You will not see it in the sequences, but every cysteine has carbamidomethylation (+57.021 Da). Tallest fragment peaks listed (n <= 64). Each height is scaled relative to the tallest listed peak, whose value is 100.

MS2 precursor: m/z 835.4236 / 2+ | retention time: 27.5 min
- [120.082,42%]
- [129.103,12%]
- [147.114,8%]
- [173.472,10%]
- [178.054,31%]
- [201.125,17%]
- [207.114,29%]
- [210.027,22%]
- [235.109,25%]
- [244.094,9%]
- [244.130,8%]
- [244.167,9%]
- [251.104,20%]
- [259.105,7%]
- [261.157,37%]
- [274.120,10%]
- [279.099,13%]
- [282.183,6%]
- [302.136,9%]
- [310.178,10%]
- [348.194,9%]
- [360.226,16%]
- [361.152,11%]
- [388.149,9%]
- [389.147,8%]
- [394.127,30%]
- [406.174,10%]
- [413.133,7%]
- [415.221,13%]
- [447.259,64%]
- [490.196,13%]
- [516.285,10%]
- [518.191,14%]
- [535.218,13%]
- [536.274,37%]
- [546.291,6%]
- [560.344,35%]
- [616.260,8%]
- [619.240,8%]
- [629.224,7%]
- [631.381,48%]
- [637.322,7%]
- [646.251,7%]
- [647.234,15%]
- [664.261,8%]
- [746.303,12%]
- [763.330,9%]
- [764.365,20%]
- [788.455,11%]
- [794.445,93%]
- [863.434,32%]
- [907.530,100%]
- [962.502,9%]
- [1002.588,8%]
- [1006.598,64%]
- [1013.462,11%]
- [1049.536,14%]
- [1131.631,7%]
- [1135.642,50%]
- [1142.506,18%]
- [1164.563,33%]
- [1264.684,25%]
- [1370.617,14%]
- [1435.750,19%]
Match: FSGNEEVIYALSVNK (secure, 99%)
Mods: none
Mass error: -1.9 ppm
Share of listed intensity explained: 64%
Cleavages seen: 12 of 14
Protein match: DNA-directed RNA polymerase subunit beta' (rpoC, Q1Q127)
Assignments:
- [120.082,42%] (Imm-F)
- [129.103,12%] (y1-18)
- [147.114,8%] (y1)
- [173.472,10%] (unknown)
- [178.054,31%] (unknown)
- [201.125,17%] (int LS)
- [207.114,29%] (a2)
- [210.027,22%] (unknown)
- [235.109,25%] (b2)
- [244.094,9%] (int NE)
- [244.130,8%] (y2-17)
- [244.167,9%] (unknown)
- [251.104,20%] (unknown)
- [259.105,7%] (int SGN)
- [261.157,37%] (y2)
- [274.120,10%] (b3-18)
- [279.099,13%] (unknown)
- [282.183,6%] (unknown)
- [302.136,9%] (unknown)
- [310.178,10%] (unknown)
- [348.194,9%] (int IYA)
- [360.226,16%] (y3)
- [361.152,11%] (unknown)
- [388.149,9%] (int SGNE)
- [389.147,8%] (b4-17)
- [394.127,30%] (unknown)
- [406.174,10%] (b4)
- [413.133,7%] (unknown)
- [415.221,13%] (unknown)
- [447.259,64%] (y4)
- [490.196,13%] (unknown)
- [516.285,10%] (unknown)
- [518.191,14%] (b5-17)
- [535.218,13%] (b5)
- [536.274,37%] (unknown)
- [546.291,6%] (unknown)
- [560.344,35%] (y5)
- [616.260,8%] (unknown)
- [619.240,8%] (unknown)
- [629.224,7%] (unknown)
- [631.381,48%] (y6)
- [637.322,7%] (unknown)
- [646.251,7%] (b6-18)
- [647.234,15%] (b6-17)
- [664.261,8%] (b6)
- [746.303,12%] (b7-17)
- [763.330,9%] (b7)
- [764.365,20%] (unknown)
- [788.455,11%] (unknown)
- [794.445,93%] (y7)
- [863.434,32%] (unknown)
- [907.530,100%] (y8)
- [962.502,9%] (unknown)
- [1002.588,8%] (unknown)
- [1006.598,64%] (y9)
- [1013.462,11%] (unknown)
- [1049.536,14%] (unknown)
- [1131.631,7%] (unknown)
- [1135.642,50%] (y10)
- [1142.506,18%] (unknown)
- [1164.563,33%] (unknown)
- [1264.684,25%] (y11)
- [1370.617,14%] (unknown)
- [1435.750,19%] (y13)

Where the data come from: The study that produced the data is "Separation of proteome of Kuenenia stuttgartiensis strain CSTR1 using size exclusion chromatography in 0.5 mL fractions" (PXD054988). The analysed material came from Candidatus Kuenenia stuttgartensis. Sample details: run type: fraction series; strain: CSTR1; material: cell extract; extract: size exclusion fraction F3 (0.5 mL); fraction: F3. Digestion: trypsin. The measurements used Orbitrap Fusion as the mass spectrometer and HCD for fragmentation.